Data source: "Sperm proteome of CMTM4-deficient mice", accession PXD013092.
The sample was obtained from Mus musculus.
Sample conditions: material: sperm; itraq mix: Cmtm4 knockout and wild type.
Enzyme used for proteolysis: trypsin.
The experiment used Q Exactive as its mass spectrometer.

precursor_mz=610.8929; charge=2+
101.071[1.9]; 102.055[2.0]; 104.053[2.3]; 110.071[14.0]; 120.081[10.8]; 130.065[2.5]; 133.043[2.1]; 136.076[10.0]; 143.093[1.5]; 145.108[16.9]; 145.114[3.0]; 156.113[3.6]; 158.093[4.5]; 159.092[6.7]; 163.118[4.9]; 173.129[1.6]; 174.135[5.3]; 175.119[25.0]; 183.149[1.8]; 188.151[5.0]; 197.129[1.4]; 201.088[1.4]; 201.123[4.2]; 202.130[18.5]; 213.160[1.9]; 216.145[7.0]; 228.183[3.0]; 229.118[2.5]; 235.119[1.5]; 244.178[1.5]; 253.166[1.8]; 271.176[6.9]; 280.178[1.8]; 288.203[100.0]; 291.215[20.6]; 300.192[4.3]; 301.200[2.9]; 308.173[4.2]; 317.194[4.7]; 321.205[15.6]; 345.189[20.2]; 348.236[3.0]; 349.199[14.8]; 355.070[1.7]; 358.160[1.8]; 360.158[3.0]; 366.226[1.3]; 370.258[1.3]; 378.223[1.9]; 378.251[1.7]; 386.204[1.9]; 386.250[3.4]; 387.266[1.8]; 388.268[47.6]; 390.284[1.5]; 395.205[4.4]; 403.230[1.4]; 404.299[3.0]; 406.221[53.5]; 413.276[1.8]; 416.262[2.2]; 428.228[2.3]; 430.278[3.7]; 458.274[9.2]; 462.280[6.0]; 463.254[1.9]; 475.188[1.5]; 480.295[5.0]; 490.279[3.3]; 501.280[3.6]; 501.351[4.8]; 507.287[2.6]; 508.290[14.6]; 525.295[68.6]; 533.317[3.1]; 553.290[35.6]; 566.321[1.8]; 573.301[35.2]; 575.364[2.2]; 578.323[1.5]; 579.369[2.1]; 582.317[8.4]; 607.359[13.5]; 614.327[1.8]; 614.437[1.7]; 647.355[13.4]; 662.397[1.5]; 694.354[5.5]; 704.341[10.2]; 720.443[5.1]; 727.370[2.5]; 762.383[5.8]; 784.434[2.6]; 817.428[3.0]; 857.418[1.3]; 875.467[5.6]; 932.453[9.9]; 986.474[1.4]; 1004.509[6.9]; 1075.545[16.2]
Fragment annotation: 291.215 is y1, 388.268 is y2, 501.351 is y3, 614.437 is y4, 308.173 is b1, 395.205 is b2, 508.290 is b3, 607.359 is b4, 720.443 is b5, 370.258 is y2-H2O, 490.279 is b3-H2O, 280.178 is a1, 480.295 is a3, 136.076 is Y immonium, 145.108 is whole tag
Candidate peptides:
1) (+144.10)-YSLVIIPK(+144.10), 99%
Molecular formula: C54[13C]6H101N11[15N]2O13 | Calculated monoisotopic mass: 1219.7784 Da | Bonds covered: 7 of 7 | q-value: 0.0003 | Taxon: Mus musculus | Neutral mass: 1219.771 Da | Order not fixed by the main ion series: none